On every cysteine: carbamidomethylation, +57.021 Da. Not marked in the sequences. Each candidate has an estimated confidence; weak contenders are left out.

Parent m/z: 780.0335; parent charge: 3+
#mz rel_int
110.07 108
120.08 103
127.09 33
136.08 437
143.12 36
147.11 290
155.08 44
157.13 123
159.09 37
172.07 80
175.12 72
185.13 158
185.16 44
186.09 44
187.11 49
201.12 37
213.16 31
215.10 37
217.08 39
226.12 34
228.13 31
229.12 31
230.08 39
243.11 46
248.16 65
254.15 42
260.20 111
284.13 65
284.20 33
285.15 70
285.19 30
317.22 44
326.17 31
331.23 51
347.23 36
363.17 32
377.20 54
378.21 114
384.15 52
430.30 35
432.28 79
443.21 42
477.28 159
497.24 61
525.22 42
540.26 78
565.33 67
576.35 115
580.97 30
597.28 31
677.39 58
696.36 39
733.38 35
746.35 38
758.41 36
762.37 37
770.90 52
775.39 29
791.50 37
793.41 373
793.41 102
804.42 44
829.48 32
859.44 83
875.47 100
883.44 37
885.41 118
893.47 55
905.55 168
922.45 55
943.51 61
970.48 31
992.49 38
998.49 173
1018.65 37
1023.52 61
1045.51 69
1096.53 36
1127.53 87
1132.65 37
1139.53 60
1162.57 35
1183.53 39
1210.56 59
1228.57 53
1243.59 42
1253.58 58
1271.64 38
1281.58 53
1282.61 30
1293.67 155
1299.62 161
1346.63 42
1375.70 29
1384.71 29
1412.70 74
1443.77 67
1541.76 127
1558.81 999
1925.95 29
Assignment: (fo)-VIHVVTSEMDNYEPGVYTEK
Certainty: medium
Ion assignments: imm. H 110.07 | imm. Y 136.08 | y1 147.11 | a2 213.16 | internal PGV 254.15 | y3 377.20 | b3 378.21 | b4 477.28 | y4 540.26 | b5 576.35 | b6 677.39 | y6 696.36 | y7-H2O 775.39 | y7 793.41 | b8-H2O 875.47 | b8 893.47 | y8 922.45 | b10 1139.53 | b11 1253.58

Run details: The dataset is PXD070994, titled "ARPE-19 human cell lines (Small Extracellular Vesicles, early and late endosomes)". Species sampled: Homo sapiens. Protein cleavage by trypsin. Measured on Q Exactive HF.